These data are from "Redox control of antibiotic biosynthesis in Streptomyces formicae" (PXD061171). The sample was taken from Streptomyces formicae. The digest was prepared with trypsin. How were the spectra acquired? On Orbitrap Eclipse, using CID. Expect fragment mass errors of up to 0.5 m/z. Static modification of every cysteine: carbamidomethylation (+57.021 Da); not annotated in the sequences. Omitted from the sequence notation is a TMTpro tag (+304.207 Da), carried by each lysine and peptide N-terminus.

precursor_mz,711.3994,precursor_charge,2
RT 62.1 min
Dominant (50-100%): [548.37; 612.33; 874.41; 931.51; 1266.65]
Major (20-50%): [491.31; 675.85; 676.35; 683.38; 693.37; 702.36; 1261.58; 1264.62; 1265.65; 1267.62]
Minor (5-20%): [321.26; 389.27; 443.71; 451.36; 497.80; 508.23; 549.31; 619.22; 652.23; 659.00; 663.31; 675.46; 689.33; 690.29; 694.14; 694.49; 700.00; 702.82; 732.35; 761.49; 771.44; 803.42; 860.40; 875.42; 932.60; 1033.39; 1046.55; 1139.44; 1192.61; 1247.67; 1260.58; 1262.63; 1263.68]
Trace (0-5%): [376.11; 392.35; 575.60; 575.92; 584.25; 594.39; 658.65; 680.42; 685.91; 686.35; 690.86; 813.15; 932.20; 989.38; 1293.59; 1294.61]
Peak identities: 389.27: y3+ +LTR, 860.40: y8+, 931.51: y9+ +A, 1046.55: y10+ +D, 376.11: b1+ +A, 491.31: b2+ +D, 732.35: b5+ +AGI, 1033.39: b8+ +ATE, 1247.67: b10+ +LT, 803.42: y7+ or b6+, 702.36: precursor-H2O++
Match: ADAGIATELTR
Confidence: strong, 90%
Molecular formula: C54[13C]7H105N15[15N]2O21; Calculated mass: 1420.7846 Da; Matched intensity: 17%; Bonds covered: 6 of 10; Protein match: Flavin reductase (KY5_4774c, A0A291QDU5); Measured neutral mass: 1420.784 Da; Order not fixed by the main ion series: G4-I5, A6-E8, L9-T10